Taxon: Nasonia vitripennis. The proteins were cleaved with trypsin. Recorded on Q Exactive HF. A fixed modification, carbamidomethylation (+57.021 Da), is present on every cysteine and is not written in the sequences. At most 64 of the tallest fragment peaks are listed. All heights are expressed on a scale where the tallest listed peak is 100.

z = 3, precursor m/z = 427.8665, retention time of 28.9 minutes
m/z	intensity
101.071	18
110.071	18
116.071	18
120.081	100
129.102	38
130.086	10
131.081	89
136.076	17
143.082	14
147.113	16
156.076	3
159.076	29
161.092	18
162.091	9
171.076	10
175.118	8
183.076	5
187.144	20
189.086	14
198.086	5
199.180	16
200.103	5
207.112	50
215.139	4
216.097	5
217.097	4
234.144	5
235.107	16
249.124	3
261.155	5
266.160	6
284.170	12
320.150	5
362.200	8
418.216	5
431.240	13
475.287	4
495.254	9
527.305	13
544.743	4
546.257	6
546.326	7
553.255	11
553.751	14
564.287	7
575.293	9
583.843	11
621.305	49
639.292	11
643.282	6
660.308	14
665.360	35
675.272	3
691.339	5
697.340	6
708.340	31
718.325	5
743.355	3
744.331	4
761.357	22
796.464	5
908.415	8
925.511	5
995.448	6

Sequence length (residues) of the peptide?
11 residues in total.

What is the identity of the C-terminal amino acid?
K, lysine.

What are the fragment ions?
* 147.113 = y1 +K
* 284.170 = y2 +H
* 431.240 = y3 +F
* 660.308 = y5 +ND
* 761.357 = y6 +T
* 908.415 = y7 +F
* 995.448 = y8 +S
* 159.076 = b2 +SA
* 129.102 = y1-H2O
* 130.086 = y1-NH3
* 266.160 = y2-H2O
* 643.282 = y5-NH3
* 744.331 = y6-NH3
* 553.255 = y9-H2O++
* 553.751 = y9-NH3++
* 131.081 = a2
* 198.086 = int. QS-H2O
* 200.103 = int. AQ
* 207.112 = int. SF-CO
* 216.097 = int. QS
* 217.097 = int. SF-H2O
* 235.107 = int. SF
* 249.124 = int. FT
* 101.071 = Q immonium
* 110.071 = H immonium
* 120.081 = F immonium

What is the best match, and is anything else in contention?
SAQSFTNDFHK, high